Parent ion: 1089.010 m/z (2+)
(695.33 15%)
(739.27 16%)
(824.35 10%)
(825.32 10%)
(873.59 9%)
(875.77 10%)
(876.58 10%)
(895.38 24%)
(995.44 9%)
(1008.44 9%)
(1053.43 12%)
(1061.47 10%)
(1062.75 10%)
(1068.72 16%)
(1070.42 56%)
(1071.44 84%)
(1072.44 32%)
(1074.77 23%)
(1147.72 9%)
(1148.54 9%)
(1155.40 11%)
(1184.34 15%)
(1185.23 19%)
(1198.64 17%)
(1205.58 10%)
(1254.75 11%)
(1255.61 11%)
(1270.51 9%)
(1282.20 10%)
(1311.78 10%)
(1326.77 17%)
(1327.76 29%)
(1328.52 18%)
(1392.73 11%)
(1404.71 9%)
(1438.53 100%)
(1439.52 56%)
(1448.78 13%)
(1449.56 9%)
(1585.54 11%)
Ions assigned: y13 at 1438.53 | y13 13C at 1439.52 | y8 at 895.38 | b6 at 739.27 | y6 at 695.33 | y10 at 1155.40 | y14 at 1585.54 | b11 at 1282.20 | y7 at 824.35 | y9 at 1008.44 | y11 at 1270.51
Best candidate: EFEDAFPADFIAEGIDQTR[+6.0201]
Reliability: 90%
Modified residues: a heavy SILAC label on R19; Cleavages seen: 8 of 18; Organism: Homo sapiens

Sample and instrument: The analysed material came from Homo sapiens. SILAC-labelled 293T cells transfected with tagged constructs; streptavidin affinity purification; pooled samples on SDS-PAGE, in-gel trypsin digestion; nanoLC C18 reversed phase, Orbitrap Velos Pro, data-dependent Top20 CID. Sample details: strain: 293T; material: cell lysate; extract: streptavidin affinity purification. Protein cleavage by trypsin. Recorded on LTQ Orbitrap Velos. The fragment scans are low resolution (about ±0.5 m/z).